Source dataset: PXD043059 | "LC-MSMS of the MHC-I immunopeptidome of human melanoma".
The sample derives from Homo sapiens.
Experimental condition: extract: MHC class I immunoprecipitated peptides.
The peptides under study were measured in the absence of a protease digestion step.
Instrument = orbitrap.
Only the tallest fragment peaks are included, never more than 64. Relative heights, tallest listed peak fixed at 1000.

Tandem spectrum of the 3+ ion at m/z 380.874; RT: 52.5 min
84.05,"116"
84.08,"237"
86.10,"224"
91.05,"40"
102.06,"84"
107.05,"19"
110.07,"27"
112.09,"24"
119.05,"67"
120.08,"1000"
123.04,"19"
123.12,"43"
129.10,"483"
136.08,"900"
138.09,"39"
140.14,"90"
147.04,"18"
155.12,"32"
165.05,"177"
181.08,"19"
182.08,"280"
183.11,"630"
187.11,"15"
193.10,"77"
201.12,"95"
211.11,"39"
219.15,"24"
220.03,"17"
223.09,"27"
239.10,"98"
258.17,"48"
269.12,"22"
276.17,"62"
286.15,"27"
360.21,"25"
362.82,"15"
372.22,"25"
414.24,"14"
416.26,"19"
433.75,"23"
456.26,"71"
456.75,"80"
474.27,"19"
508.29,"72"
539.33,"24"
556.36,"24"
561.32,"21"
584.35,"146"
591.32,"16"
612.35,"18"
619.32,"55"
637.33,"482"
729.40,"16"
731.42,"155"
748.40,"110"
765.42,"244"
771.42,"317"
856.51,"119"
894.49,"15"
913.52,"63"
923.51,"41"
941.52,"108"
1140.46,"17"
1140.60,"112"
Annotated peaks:
84.05  E-H2O immonium
84.08  K-NH3 immonium
86.10  L/I immonium
102.06  a1
112.09  R-NH3 immonium
120.08  F immonium
136.08  Y immonium
182.08  y1
201.12  a2
211.11  b2-H2O
239.10  y2
276.17  int. FK
286.15  int. ER
414.24  int. KER
456.26  int. ERIG
456.75  y7++
508.29  y4
561.32  int. FKER
619.32  y5-H2O
637.33  y5
748.40  y6-NH3
765.42  y6
771.42  b6-H2O
894.49  y7-H2O
941.52  b8-H2O
1140.60  p
First choice: EVFKERIGY
Match probability: 99%
Not ruled out: -
Modified residues: none; Molecular formula: C53H81N13O15; Explained intensity: 64%; Cleavages seen: 6 of 8; Residues the ladder does not order: E1-V2, R6-I7